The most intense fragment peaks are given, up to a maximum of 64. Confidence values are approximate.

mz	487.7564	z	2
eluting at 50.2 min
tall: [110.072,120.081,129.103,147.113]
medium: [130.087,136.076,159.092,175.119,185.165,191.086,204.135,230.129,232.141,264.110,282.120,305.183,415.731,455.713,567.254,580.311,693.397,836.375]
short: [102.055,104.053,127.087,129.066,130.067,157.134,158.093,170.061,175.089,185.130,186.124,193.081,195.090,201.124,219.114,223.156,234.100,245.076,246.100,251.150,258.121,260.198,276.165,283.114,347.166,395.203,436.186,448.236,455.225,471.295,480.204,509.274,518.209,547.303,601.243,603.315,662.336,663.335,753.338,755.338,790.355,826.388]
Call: GSHIAGFTGK
Confidence: firm
Modifications: none | Explained intensity: 53% | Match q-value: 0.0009 | Peptide ends: one end was not made by the enzyme | Stretches of unproven order: G1-S2, G6-F7
Peaks accounted for: {"imm H": 110.072, "imm F": 120.081, "int. AG": 129.066, "y1-H2O": 129.103, "y1-NH3": 130.087, "y1": 147.113, "int. IA-CO": 157.134, "int. IA": 185.130, "y2-H2O": 186.124, "y2": 204.135, "int. HI-CO": 223.156, "int. HI": 251.150, "b3-H2O": 264.110, "b3": 282.120, "y3": 305.183, "b4": 395.203, "y8++": 415.731, "b5-H2O": 448.236, "y5": 509.274, "y6": 580.311, "y7": 693.397}

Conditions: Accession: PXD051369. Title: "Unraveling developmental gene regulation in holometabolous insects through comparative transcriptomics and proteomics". Sample organism: Bombyx mori. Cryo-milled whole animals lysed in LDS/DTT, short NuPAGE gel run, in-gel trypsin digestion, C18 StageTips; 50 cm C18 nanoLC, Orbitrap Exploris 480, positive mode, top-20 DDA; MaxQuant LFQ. The sample: material: whole animal; time: pupa, day 3 post-pupation; stage: pupa. Enzyme: trypsin. Mass spectrometer: Orbitrap Exploris 480. Fragmentation method: HCD.